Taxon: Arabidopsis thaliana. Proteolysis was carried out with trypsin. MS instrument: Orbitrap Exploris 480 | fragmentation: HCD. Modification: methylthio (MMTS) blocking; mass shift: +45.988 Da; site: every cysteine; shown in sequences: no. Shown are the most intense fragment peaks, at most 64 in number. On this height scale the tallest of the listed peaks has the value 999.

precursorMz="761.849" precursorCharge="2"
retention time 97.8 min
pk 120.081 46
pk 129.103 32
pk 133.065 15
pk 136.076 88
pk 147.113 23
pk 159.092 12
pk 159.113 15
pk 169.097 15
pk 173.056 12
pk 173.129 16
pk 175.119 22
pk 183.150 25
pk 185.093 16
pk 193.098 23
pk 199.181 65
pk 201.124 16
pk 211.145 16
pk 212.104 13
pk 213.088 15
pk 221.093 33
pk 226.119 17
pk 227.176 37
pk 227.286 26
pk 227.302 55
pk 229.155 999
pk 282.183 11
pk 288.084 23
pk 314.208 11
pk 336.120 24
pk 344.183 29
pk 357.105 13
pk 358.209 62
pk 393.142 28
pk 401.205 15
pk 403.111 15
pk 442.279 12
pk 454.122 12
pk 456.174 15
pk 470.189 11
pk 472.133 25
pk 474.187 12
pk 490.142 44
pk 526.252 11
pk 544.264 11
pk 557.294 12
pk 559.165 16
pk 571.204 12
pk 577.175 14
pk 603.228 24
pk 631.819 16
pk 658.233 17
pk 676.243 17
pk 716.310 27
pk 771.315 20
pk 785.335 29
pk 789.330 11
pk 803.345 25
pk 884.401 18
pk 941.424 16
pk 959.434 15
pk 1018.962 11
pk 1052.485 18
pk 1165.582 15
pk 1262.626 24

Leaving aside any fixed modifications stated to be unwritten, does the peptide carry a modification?
No, there is none to report.

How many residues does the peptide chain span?
The peptide is 15 residues long.

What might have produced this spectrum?
  LLSDDGDSVGYGDPL: 99%

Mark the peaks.
  229.155 y2
  344.183 y3
  401.205 y4
  227.176 b2
  314.208 b3
  544.264 b5
  716.310 b7
  803.345 b8
  959.434 b10
  211.145 y2-H2O
  526.252 b5-H2O
  785.335 b8-H2O
  884.401 b9-H2O
  941.424 b10-H2O
  199.181 a2
  173.056 int(DG)
  173.129 int(LS-CO)
  185.093 int(DP-CO)
  193.098 int(GY-CO)
  201.124 int(LS)
  213.088 int(DP)
  221.093 int(GY)
  288.084 int(DDG)
  336.120 int(YGD)
  393.142 int(GYGD)
  403.111 int(DDGD)
  136.076 Y immonium

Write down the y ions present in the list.
y2, y3 and y4.